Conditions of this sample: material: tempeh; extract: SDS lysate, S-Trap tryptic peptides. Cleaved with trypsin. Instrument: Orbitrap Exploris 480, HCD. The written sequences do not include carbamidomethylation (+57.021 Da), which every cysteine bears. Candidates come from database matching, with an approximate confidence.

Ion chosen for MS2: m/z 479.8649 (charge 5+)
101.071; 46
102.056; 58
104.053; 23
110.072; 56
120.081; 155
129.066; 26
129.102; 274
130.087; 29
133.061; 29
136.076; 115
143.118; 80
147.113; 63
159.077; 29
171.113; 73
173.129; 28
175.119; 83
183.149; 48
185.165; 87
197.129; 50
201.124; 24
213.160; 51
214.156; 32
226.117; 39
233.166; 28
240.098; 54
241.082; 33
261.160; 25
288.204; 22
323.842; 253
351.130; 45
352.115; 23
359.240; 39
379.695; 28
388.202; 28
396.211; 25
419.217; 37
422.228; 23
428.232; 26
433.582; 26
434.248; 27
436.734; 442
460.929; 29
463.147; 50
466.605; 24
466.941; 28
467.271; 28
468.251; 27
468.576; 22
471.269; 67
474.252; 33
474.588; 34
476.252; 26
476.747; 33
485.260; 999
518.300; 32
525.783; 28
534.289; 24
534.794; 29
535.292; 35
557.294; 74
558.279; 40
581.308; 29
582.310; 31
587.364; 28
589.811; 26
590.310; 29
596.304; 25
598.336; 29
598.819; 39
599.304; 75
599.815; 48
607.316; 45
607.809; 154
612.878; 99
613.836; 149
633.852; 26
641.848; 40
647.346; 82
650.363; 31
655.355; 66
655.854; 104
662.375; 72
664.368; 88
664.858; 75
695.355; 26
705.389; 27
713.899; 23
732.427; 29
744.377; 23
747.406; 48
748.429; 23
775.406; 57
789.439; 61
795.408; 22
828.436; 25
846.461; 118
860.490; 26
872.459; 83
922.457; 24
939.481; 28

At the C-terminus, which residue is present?
Arginine, i.e. R.

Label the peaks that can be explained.
175.119 is y(1) +R, 518.300 is y(4) +SQK, 647.346 is y(5) +E, 775.406 is y(6) +Q, 388.202 is y(6)^2, 872.459 is y(7) +P, 436.734 is y(7)^2, 485.260 is y(8)^2 +P, 323.842 is y(8)^3, 534.794 is y(9)^2 +V, 664.858 is y(11)^2 +FL, 581.308 is b(5), 695.355 is b(6) +N, 939.481 is b(8) +PF, 534.289 is b(9)^2 +K, 607.809 is b(10)^2 +F, 664.368 is b(11)^2 +L, 713.899 is b(12)^2 +V, 379.695 is y(6)-17^2, 476.252 is y(8)-18^2, 476.747 is y(8)-17^2, 525.783 is y(9)-18^2, 922.457 is b(8)-17, 598.819 is b(10)-18^2, 599.304 is b(10)-17^2, 655.355 is b(11)-18^2, 655.854 is b(11)-17^2, 705.389 is b(12)-17^2, 197.129 is a(2), 185.165 is int(LV-28), 213.160 is int(LV), 226.117 is int(PQ), 233.166 is int(FL-28), 261.160 is int(FL), 101.071 is Q immonium, 102.056 is E immonium, 120.081 is F immonium, 535.292 is y(9)^2 13C

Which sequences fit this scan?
{"[Gln->pyro-Glu]-QIKNNNPFKFLVPPQESQKR": "very strong"}

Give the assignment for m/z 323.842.
For m/z 323.842, the assignment is y(8)^3: the last 8 residues (PPQESQKR), charge 3+.